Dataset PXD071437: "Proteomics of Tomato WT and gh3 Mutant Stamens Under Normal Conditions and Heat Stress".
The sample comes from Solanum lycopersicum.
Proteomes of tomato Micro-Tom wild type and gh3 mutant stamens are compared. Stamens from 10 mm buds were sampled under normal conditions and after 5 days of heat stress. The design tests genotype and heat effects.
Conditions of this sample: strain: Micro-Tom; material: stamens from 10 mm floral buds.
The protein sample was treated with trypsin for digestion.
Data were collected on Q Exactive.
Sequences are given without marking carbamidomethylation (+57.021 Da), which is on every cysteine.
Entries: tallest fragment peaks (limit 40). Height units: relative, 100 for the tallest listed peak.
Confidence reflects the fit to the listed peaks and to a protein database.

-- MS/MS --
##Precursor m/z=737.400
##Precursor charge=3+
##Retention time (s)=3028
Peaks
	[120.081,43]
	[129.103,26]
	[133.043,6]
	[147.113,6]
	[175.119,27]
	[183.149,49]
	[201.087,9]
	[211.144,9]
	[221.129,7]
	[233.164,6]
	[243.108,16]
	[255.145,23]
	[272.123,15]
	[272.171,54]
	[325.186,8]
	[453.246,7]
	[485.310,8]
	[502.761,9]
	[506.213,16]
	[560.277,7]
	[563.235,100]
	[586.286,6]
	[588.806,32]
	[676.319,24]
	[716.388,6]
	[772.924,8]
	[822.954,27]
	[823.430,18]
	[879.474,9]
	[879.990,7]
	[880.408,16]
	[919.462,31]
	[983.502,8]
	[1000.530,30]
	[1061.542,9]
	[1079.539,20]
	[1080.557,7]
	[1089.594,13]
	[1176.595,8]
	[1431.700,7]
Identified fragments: y1 +K = 147.113, y5 = 485.310, y15^2+ = 822.954, y16^2+ +I = 879.474, y18^2+ +NQ = 1000.530, b2 +PI = 211.144, b3 +N = 325.186, b4 +Q = 453.246, y1-H2O = 129.103, a2 = 183.149
ID: PINQITIGSHEELRHPGALK [strong, 90%]
Modified residues: none | Monoisotopic mass: 2209.1967 Da | Backbone bonds with an ion: 6 of 19 | From protein: RT-TIP (LOC778315, Q53U42) | Position in protein: 2-21 | Neutral mass: 2209.178 Da | Residues whose order the peaks leave open: P1-I2, T6-H15, P16-L19